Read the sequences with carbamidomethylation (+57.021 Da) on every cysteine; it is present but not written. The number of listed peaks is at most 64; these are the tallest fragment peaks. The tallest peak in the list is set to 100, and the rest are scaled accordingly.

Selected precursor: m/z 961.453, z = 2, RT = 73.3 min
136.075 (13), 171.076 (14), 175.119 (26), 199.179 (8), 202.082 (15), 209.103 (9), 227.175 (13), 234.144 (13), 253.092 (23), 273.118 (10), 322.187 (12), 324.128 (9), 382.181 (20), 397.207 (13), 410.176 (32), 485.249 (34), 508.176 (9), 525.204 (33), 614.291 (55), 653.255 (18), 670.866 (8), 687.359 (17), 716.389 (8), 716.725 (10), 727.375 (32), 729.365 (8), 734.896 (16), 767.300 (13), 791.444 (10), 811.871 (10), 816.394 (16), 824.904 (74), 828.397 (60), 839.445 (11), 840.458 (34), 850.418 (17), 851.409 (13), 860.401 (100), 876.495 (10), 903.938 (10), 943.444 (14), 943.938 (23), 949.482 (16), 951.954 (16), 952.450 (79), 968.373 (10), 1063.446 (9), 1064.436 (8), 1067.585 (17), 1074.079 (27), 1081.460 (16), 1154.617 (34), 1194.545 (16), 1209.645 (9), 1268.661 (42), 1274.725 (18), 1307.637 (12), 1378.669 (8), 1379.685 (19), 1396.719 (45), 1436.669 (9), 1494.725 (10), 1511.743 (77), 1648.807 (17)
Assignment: NSAHDQNSNLLIEYFR via the M+1 peak, 0.90
Modified residues: none
Formula: C83H125N25O28
Share of listed intensity explained: 67%
Taxon: Homo sapiens
Observed mass: 1920.891 Da (M+1 peak)
Stretches of unproven order: none
Peak identities:
- 136.075: Y immonium
- 175.119: y1
- 199.179: internal-LL-28
- 202.082: b2
- 209.103: internal-AH
- 227.175: internal-LL
- 253.092: internal-HD
- 273.118: b3
- 322.187: y2
- 324.128: internal-AHD
- 382.181: a4
- 410.176: b4
- 485.249: y3
- 508.176: b5-17
- 525.204: b5
- 614.291: y4
- 727.375: y5
- 767.300: b7
- 816.394: y13-17^2
- 824.904: y13^2
- 840.458: y6
- 903.938: y15^2
- 951.954: prec-18^2
- 952.450: prec-17^2
- 968.373: b9
- 1063.446: b10-18
- 1064.436: b10-17
- 1067.585: y8
- 1081.460: b10
- 1154.617: y9
- 1194.545: b11
- 1268.661: y10
- 1307.637: b12
- 1379.685: y11-17
- 1396.719: y11
- 1436.669: b13
- 1494.725: y12-17
- 1511.743: y12
- 1648.807: y13

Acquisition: Taxon: Homo sapiens. Experimental condition: material: lung tissue; clinical group: lung adenocarcinoma tumor; method: nanoLC-MS/MS, Q Exactive Plus, data-dependent, label-free. These are HCD spectra.